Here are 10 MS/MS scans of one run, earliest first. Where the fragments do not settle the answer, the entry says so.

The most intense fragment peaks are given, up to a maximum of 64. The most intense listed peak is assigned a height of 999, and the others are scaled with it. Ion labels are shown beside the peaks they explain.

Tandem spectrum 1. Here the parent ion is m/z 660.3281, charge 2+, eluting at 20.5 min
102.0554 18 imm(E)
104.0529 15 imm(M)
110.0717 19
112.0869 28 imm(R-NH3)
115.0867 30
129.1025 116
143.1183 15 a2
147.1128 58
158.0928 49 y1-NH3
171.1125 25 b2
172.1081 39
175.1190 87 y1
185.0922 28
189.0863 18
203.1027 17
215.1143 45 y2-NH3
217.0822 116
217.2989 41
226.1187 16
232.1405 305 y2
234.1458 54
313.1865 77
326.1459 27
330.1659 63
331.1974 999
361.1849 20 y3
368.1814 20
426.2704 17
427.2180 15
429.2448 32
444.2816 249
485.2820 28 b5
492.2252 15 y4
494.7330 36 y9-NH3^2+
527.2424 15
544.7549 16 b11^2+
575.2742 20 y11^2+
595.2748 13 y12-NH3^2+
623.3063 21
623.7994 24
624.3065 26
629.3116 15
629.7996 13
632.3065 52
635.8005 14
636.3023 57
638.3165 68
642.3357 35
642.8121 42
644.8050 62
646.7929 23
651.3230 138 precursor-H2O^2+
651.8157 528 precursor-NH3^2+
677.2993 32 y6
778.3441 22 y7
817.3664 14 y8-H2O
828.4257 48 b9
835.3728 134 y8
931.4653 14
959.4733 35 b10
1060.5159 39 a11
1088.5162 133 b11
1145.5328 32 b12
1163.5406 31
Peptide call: LGSGR[Methyl]GTGQMEGR
ID confidence: 85%
Elemental formula: C51H90N20O19S
Calculated monoisotopic mass: 1318.6412 Da
Matched intensity: 42%

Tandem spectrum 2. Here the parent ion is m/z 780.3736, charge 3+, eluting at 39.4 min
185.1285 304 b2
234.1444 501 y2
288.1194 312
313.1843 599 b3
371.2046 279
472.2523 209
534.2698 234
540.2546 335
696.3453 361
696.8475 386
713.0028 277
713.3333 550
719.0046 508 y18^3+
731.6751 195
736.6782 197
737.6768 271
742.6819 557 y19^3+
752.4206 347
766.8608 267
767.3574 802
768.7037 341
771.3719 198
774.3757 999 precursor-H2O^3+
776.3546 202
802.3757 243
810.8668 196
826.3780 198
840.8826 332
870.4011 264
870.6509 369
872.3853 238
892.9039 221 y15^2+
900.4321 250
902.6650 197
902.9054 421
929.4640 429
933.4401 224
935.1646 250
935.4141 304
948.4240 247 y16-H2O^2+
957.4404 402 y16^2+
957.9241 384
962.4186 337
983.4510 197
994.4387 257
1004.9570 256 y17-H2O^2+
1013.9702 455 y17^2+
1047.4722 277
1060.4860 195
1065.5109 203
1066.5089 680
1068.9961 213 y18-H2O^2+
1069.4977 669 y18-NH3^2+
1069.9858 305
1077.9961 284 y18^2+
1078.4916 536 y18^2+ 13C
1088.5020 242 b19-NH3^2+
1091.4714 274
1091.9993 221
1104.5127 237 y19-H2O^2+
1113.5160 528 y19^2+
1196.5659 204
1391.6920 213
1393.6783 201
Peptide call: IAQLEEQLDNETKERQAASK + a calcium ion in place of two protons (+37.947 Da) (site open)
ID confidence: 40%

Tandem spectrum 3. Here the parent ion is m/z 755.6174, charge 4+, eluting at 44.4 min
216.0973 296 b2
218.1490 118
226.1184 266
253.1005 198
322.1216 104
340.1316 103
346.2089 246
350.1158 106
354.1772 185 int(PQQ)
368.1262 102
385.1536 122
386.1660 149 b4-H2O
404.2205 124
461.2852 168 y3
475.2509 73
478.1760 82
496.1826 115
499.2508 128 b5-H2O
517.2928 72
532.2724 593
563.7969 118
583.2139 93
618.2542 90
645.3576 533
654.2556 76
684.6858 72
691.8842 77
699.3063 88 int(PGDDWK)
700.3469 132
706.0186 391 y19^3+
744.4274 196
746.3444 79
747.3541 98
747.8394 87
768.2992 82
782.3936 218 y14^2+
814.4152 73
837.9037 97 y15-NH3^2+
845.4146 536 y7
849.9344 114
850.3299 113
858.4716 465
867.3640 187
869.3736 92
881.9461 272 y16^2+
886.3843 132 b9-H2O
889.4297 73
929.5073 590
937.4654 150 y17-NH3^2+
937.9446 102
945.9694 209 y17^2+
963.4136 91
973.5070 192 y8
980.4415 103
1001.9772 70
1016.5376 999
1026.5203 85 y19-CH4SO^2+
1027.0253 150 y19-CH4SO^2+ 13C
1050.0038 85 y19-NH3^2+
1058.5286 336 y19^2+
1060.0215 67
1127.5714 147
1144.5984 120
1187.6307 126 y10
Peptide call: NTSTINN[Deamidated]GTPQQAQSM[Oxidation]AATIKPGDDWKK
ID confidence: 75%
Competing matches: NTSTIN[Deamidated]NGTPQQAQSM[Oxidation]AATIKPGDDWKK [10%]
Same sequence; the site is what is uncertain.

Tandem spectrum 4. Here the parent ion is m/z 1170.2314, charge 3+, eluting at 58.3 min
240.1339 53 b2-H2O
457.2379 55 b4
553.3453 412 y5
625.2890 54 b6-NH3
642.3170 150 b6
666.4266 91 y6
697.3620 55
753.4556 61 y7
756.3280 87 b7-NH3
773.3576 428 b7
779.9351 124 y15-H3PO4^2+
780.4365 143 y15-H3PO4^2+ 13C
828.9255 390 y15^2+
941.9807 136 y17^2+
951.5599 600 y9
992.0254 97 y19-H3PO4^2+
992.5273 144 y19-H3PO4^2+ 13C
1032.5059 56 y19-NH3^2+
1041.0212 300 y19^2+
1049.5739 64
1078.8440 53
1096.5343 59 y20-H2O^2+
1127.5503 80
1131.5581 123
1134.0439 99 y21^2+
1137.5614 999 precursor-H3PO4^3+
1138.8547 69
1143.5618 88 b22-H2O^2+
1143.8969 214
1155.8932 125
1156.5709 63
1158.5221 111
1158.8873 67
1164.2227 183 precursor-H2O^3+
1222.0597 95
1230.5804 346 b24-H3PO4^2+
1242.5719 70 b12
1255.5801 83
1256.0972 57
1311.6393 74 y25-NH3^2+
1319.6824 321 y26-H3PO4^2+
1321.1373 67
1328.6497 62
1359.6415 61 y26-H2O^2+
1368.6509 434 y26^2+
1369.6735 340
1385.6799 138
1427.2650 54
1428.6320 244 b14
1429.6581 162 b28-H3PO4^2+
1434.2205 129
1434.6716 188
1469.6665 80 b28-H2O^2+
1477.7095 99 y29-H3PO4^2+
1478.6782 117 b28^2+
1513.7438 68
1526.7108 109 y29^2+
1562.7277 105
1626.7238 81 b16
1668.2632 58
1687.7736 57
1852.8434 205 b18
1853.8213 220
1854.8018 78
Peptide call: KEQAGQMPETAAGEPTPEPPRTSS[Phospho]PTSLPPLAR
ID confidence: 80%
Competing matches: KEQAGQMPETAAGEPTPEPPRTS[Phospho]SPTSLPPLAR [5%]
Same sequence; the site is what is uncertain.

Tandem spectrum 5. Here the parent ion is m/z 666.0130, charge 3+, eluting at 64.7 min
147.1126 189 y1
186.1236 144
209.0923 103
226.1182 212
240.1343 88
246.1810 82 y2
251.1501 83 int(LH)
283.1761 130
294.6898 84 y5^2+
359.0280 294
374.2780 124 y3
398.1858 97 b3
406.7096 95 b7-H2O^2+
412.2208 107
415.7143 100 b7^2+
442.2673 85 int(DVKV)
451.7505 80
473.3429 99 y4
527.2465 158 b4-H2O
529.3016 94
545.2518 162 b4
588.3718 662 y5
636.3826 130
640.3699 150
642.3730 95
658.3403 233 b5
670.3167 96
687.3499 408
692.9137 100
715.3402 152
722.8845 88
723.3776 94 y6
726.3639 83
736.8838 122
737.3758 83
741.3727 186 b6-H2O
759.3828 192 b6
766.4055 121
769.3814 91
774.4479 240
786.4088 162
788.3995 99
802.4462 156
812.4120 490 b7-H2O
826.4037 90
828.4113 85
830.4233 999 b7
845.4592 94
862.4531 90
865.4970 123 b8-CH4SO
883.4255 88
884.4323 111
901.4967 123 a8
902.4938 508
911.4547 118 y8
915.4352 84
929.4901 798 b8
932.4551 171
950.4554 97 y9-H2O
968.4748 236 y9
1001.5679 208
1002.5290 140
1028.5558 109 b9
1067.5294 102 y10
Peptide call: M[Oxidation]LHFLTAVVGSTC[Dioxidation]DVKVK
ID confidence: 90%
Elemental formula: C87H146N22O27S2
Calculated monoisotopic mass: 1995.0169 Da
Matched intensity: 53%

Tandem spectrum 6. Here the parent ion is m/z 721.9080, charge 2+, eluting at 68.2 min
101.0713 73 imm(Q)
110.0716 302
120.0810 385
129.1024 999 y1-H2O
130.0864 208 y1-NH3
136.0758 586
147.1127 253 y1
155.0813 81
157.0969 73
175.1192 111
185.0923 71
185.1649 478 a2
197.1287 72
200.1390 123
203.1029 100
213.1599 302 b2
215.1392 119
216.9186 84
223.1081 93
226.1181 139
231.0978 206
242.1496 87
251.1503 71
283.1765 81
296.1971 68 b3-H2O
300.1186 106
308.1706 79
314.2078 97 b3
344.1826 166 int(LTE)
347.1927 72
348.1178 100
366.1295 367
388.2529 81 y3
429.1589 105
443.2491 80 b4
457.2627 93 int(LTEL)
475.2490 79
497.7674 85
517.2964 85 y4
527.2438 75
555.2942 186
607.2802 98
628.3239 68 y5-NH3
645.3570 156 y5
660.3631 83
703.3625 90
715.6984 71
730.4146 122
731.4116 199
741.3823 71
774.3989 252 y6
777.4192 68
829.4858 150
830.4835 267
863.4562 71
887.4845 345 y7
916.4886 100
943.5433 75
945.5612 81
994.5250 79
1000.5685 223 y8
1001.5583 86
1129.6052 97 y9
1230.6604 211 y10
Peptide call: VLTELLEQEQLK
ID confidence: 75%

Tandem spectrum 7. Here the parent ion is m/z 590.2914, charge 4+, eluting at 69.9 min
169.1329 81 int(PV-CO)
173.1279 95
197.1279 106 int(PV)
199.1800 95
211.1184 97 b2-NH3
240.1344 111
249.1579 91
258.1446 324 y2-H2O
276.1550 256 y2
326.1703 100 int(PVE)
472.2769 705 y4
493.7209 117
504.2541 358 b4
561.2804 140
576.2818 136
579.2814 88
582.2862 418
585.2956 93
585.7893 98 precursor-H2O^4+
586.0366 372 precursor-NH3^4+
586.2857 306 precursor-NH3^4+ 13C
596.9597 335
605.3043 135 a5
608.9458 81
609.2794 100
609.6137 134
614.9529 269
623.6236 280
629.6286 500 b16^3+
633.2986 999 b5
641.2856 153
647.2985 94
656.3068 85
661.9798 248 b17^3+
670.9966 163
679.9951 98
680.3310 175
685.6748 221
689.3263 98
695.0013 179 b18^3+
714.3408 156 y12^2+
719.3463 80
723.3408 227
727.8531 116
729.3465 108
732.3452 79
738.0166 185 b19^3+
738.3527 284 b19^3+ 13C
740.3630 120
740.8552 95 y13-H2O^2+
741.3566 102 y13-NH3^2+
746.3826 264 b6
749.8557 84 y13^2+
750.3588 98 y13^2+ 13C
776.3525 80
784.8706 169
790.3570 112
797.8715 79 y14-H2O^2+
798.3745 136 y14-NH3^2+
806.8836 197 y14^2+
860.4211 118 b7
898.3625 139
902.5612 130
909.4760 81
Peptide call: ARFEELNADLFRGTLDPVEK and a calcium ion in place of two protons (+37.947 Da), position not fixed by the fragments
ID confidence: 40%

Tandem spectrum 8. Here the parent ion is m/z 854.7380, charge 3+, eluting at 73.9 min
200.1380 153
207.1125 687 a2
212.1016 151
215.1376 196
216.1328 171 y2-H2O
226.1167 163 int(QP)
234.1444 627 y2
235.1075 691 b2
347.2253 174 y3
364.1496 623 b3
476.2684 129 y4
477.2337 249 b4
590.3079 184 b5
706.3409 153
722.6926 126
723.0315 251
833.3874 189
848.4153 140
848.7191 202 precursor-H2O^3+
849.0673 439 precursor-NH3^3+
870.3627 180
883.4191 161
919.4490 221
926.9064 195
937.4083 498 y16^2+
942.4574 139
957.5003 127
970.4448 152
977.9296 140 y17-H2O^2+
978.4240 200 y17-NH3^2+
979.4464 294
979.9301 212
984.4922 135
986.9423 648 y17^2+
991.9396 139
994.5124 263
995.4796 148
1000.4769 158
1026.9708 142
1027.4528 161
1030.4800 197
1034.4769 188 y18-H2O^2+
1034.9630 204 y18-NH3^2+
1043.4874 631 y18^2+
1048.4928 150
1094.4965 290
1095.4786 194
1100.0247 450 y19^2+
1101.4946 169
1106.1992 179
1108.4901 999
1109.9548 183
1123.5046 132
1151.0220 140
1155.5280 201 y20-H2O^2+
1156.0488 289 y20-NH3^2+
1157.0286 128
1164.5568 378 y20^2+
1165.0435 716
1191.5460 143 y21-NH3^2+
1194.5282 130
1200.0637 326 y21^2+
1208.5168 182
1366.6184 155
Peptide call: YAELLVSQGVVNQPEYEEEISK and a potassium ion in place of a proton (+37.956 Da), position not fixed by the fragments
ID confidence: 40%

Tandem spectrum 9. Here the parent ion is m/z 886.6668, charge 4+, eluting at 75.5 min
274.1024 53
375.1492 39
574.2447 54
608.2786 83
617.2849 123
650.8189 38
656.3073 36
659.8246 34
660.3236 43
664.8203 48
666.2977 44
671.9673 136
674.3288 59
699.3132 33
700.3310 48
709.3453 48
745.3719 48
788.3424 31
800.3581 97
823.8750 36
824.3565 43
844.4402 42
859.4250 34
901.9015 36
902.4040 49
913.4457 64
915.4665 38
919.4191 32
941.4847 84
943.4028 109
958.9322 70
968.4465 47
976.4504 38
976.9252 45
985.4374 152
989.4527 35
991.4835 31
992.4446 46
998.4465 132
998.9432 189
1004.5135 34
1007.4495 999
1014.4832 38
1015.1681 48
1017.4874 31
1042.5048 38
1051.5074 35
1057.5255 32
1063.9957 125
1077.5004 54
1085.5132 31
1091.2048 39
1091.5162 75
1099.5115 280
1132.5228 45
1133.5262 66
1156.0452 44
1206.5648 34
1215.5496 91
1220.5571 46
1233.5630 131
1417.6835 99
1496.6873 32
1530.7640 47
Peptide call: unidentified

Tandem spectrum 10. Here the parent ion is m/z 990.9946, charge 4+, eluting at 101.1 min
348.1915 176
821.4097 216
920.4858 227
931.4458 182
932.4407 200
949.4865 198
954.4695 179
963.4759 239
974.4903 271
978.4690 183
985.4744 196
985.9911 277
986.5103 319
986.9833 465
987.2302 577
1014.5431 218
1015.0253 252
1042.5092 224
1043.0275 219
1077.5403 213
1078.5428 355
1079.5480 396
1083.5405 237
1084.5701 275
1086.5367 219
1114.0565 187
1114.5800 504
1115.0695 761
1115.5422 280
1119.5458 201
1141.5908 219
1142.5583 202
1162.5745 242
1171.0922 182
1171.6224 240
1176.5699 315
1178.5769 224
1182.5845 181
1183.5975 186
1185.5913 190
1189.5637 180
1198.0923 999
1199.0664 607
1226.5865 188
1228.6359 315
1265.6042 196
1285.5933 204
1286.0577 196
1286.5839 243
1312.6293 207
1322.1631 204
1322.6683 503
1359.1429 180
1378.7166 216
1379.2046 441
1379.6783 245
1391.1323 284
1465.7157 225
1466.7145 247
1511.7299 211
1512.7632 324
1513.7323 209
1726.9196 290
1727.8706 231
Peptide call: no reliable match

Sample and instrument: The sample comes from Mus musculus. Digestion was done with trypsin. Fragment spectra were generated by HCD and measured on Q Exactive HF-X.